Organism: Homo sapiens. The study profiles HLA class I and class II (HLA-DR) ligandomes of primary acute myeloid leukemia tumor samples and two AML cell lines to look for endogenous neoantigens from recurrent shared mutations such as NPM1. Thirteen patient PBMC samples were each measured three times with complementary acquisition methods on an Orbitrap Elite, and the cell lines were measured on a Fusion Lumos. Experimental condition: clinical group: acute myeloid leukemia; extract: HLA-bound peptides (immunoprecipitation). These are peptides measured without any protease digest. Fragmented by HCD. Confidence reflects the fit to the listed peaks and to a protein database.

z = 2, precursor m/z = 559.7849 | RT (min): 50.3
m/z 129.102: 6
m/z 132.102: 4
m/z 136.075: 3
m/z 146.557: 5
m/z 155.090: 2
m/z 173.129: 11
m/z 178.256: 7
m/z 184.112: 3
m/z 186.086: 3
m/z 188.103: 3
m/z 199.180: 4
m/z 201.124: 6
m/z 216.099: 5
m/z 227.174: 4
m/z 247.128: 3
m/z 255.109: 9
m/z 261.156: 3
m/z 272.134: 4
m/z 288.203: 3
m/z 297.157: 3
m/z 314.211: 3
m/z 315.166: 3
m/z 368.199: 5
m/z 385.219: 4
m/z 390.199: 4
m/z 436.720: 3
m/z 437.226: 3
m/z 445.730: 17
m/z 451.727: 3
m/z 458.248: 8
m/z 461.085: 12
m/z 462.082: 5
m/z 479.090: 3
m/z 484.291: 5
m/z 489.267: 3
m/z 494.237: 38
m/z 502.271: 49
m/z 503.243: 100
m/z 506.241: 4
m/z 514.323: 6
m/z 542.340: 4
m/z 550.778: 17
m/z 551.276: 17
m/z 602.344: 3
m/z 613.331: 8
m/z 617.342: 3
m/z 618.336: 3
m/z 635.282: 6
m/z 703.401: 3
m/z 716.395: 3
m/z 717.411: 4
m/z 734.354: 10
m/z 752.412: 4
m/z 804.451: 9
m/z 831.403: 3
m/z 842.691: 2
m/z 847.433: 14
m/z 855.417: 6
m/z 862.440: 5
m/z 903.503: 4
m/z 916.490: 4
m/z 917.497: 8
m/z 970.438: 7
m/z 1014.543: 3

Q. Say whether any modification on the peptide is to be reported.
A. Nope.

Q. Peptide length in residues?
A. The peptide has 9 residues.

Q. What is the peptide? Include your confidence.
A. DRIVERCDL - 0.99

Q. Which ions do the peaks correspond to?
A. 502.271 [y8²⁺] | 494.237 [b8²⁺] | 551.276 [precursor-NH3²⁺] | 550.778 [precursor-H2O²⁺] | 847.433 [y7] | 734.354 [y6] | 255.109 [b2-NH3] | 613.331 [b5] | 970.438 [b8-NH3] | 635.282 [y5] | 855.417 [b7-NH3] | 484.291 [b4] | 272.134 [b2] | 506.241 [y4] | 385.219 [b3] | 752.412 [b6-NH3] | 132.102 [y1] | 247.128 [y2] | 436.720 [b7²⁺]

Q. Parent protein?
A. Ornithine decarboxylase (ODC1, P11926), residues 364 to 372.

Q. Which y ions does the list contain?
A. y1, y2, y4, y5, y6, y7 and y8.